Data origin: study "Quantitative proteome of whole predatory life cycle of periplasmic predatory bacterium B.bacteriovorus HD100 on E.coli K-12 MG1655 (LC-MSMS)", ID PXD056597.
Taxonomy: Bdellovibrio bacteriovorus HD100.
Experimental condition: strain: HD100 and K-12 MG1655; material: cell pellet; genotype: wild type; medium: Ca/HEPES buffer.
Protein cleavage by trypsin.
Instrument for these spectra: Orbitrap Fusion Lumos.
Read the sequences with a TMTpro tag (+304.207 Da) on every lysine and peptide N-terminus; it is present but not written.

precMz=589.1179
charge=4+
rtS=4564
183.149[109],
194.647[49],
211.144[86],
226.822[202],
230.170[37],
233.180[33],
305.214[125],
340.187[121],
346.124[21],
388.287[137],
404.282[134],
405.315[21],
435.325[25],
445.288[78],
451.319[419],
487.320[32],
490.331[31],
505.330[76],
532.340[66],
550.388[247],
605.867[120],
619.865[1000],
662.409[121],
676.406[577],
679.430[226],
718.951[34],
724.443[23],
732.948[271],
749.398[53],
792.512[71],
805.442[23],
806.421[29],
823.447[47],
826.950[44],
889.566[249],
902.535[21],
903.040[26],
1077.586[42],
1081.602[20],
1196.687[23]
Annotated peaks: 451.319 (y1+ +K), 550.388 (y2+ +V), 679.430 (y3+ +E), 792.512 (y4+ +L), 889.566 (y5+ +P), 445.288 (y5++), 404.282 (b1+ +V), 505.330 (b2+ +T), 749.398 (b4+ +ED), 806.421 (b5+ +G), 619.865 (b6++ +K), 676.406 (b7++ +I), 732.948 (b8++ +L), 902.535 (b11++ +PLE), 662.409 (y3-NH3+), 487.320 (b2-H2O+), 183.149 (internal-LP-CO), 211.144 (internal-LP), 340.187 (internal-PLE), 346.124 (internal-TED), 490.331 (internal-GK), 305.214 (tag ion), 903.040 (b11++ M+1)
Candidates, best first:
  VTEDGKILPLEVK: firm, 99%
Error: -1.1 ppm | Backbone bonds with an ion: 11 of 12 | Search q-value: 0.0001 | Species: Bdellovibrio bacteriovorus | Neutral mass: 2352.442 Da | Residues whose order the peaks leave open: E3-D4